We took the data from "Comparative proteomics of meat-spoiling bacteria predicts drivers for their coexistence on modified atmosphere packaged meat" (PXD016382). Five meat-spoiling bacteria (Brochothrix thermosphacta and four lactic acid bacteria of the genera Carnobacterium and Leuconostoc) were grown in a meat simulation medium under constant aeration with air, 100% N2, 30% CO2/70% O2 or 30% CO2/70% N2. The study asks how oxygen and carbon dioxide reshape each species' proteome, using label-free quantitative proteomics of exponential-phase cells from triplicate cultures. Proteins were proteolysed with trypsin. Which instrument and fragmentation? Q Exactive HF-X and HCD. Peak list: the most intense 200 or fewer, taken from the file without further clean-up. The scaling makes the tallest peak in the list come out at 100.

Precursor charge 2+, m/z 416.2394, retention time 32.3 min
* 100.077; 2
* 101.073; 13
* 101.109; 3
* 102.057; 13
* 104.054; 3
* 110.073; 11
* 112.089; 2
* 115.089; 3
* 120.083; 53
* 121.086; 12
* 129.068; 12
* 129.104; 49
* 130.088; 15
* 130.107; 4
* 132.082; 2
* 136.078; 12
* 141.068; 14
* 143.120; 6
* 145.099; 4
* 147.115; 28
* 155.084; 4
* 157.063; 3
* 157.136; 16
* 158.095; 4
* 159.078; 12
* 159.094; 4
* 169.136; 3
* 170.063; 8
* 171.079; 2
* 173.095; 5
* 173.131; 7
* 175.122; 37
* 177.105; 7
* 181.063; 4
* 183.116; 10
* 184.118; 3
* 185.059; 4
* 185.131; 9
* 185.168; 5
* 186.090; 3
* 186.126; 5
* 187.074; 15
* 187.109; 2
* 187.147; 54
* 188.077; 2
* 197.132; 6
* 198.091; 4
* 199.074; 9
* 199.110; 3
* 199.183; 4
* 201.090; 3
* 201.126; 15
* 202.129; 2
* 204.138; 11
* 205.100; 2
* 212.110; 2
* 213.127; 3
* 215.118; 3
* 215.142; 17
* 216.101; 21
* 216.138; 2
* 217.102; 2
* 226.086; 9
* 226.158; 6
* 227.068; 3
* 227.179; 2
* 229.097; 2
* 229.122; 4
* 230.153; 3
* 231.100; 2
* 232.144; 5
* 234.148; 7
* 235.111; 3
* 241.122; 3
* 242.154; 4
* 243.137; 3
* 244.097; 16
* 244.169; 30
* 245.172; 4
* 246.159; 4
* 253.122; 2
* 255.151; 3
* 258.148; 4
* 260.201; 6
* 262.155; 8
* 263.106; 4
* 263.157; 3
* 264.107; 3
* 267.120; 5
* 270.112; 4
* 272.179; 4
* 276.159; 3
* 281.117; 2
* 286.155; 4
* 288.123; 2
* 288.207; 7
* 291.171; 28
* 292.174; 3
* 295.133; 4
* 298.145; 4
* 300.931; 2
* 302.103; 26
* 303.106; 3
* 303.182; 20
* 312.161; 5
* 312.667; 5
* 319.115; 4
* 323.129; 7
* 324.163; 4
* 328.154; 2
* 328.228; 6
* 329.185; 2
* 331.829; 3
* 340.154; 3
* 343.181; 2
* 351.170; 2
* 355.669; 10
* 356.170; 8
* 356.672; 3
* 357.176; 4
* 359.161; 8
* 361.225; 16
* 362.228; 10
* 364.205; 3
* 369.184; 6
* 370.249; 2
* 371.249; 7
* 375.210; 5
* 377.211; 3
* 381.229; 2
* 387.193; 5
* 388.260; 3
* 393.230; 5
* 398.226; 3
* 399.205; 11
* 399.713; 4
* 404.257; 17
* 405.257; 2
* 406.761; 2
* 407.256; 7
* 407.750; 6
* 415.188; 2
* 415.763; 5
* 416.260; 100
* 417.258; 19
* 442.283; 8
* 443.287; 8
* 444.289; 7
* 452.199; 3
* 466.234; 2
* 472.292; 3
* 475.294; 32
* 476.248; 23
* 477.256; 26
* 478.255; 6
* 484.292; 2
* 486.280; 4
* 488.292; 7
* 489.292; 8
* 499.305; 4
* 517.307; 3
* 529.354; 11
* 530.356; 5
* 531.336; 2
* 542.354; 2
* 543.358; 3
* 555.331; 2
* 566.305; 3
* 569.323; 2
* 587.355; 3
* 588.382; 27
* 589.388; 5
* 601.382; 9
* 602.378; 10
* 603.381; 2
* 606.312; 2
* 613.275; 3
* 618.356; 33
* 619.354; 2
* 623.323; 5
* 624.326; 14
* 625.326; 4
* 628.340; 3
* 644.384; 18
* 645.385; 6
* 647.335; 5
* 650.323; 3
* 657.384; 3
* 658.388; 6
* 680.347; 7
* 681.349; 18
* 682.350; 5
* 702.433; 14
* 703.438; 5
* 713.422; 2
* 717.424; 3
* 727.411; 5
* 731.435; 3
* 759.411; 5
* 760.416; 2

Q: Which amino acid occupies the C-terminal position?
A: Lysine, K.

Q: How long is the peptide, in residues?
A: 8 residues.

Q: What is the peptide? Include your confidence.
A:
#1 NELAIGSK | 99%

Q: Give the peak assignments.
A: 101.109 imm. K | 102.057 imm. E | 129.104 y1-H2O | 130.088 y1-NH3 | 130.107 y1-H2O isotope | 147.115 y1 | 216.101 a2 | 216.138 y2-H2O | 226.086 b2-H2O | 227.068 b2-NH3 | 234.148 y2 | 244.097 b2 | 291.171 y3 | 292.174 y3 isotope | 329.185 a3 | 340.154 b3-NH3 | 404.257 y4 | 405.257 y4 isotope | 475.294 y5 | 588.382 y6 | 589.388 y6 isotope | 717.424 y7
Likely interfering peptide: ADDIIAGR (2+, m/z 415.73): 175.122 y1 | 187.074 b2 | 232.144 y2 | 302.103 b3 | 303.182 y3 | 415.188 b4 | 529.354 y5 | 644.384 y6 | 759.411 y7